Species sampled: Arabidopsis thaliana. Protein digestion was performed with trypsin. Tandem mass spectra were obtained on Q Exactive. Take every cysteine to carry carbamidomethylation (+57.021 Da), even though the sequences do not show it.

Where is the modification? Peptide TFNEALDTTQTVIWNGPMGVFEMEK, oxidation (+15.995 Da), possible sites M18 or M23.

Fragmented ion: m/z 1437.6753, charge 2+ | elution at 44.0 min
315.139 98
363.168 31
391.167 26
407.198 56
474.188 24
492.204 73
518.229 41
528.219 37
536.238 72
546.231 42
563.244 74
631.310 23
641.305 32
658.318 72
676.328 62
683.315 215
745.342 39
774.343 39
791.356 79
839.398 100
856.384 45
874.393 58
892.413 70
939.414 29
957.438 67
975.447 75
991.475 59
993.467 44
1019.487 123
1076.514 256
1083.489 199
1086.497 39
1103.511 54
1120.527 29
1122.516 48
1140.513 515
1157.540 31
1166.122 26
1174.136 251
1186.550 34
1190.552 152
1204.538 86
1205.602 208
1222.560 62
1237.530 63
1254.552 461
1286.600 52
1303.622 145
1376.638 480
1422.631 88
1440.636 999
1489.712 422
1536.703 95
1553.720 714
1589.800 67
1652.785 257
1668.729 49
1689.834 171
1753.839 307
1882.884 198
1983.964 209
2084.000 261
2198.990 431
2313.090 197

y4 at 536.238, y5 at 683.315 and y7 at 839.398 will fit M18 but will not fit M23. M18 is the site: TFNEALDTTQTVIWNGPM(+15.99)GVFEMEK.

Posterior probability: 99%
Annotated peaks: y12 1440.636; y13 1553.720; y10 1140.513; y12-CH4SO 1376.638; y11 1254.552; y19 2198.990; y13-CH4SO 1489.712; y15 1753.839; y18 2084.000; y14 1652.785; y10-CH4SO 1076.514; y5 683.315; y9 1083.489; y15-CH4SO 1689.834; y11-CH4SO 1190.552; b12-H2O 1303.622; y9-CH4SO 1019.487; y7 839.398; y13-NH3 1536.703; y12-H2O 1422.631; b11-H2O 1204.538; b7 791.356; b9-H2O 975.447; b5 563.244; b4 492.204; b6-H2O 658.318; y4 536.238; b8 892.413; y11-NH3 1237.530; b11 1222.560; b6 676.328; b8-H2O 874.393; y3 407.198; b10-H2O 1103.511; y10-H2O 1122.516; b9 993.467; y4-H2O 518.229; b7-NH3 774.343; b3 363.168